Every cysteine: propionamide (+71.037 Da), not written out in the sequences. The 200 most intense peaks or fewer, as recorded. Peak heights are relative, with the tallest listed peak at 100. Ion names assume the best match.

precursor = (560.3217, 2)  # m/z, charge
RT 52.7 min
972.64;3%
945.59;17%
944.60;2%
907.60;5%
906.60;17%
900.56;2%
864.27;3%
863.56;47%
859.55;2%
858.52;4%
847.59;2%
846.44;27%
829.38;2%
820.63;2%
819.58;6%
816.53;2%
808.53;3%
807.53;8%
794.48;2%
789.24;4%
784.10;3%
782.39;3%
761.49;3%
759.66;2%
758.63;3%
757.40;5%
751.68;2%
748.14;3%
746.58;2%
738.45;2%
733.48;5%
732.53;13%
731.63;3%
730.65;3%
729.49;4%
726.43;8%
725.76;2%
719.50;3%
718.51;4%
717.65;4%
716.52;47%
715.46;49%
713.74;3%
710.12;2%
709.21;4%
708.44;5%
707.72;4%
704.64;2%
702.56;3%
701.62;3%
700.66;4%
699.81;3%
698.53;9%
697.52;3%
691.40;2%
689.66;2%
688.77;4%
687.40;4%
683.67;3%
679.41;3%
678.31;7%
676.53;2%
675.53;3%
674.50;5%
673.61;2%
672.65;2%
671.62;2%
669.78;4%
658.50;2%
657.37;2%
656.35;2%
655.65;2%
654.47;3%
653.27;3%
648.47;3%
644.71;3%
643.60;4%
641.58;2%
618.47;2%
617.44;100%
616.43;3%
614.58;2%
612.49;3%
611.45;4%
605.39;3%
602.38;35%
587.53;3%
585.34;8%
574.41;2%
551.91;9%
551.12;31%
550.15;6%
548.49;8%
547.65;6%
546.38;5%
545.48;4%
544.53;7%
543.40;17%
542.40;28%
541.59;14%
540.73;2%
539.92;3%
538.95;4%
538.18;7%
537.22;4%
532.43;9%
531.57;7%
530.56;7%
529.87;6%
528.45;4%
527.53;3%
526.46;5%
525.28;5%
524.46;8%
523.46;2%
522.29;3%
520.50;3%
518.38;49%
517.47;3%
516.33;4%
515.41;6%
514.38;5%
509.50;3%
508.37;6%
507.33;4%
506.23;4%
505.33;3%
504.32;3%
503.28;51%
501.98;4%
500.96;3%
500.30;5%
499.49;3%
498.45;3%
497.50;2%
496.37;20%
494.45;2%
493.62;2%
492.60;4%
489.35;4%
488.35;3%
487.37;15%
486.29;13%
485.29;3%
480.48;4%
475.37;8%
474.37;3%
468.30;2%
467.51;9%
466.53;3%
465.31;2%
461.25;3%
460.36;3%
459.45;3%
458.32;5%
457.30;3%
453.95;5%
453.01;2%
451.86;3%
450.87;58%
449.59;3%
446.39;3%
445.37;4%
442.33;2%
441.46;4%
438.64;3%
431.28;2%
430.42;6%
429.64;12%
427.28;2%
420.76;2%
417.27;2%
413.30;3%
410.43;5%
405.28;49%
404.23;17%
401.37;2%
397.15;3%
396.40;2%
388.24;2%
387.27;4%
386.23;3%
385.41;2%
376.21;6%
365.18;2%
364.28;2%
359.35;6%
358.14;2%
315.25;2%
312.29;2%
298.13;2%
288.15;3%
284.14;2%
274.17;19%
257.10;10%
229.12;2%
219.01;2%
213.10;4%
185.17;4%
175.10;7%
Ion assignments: 274.17 -> y2; 405.28 -> y3; 518.38 -> y4; 617.44 -> y5; 716.52 -> y6; 863.56 -> y7; 496.37 -> y8++; 257.10 -> b3; 404.23 -> b4; 503.28 -> b5; 602.38 -> b6; 715.46 -> b7; 846.44 -> b8; 945.59 -> b9; 386.23 -> b4-H2O; 486.29 -> b5-NH3; 229.12 -> a3; 698.53 -> y6-H2O or b7-NH3; 551.12 -> precursor-H2O++; 504.32 -> b5 isotope; 618.47 -> y5 isotope; 717.65 -> y6 isotope; 847.59 -> b8 isotope
Proposed sequence: AGQFVVLMVR
Confidence: 99%
Other candidates: none
Modifications: none
Calculated mass: 1118.6270 Da
Mass error: +1.6 ppm
Matched intensity: 44%
Order not shown by the fragments: A1-G2

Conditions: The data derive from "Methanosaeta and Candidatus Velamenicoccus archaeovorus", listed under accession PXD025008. The sample: run type: fraction series; organism: Methanosaeta and Candidatus Velamenicoccus archaeovorus (enrichment culture); material: cells; medium: methanogenic medium with limonene as carbon source; extract: 10 000 S pellet (10kS cells); fraction: gel slice 10. Digestion protease: trypsin. Data were collected with CID fragmentation on LTQ Orbitrap Velos. Fragment masses are of low resolution, good to about 0.5 m/z.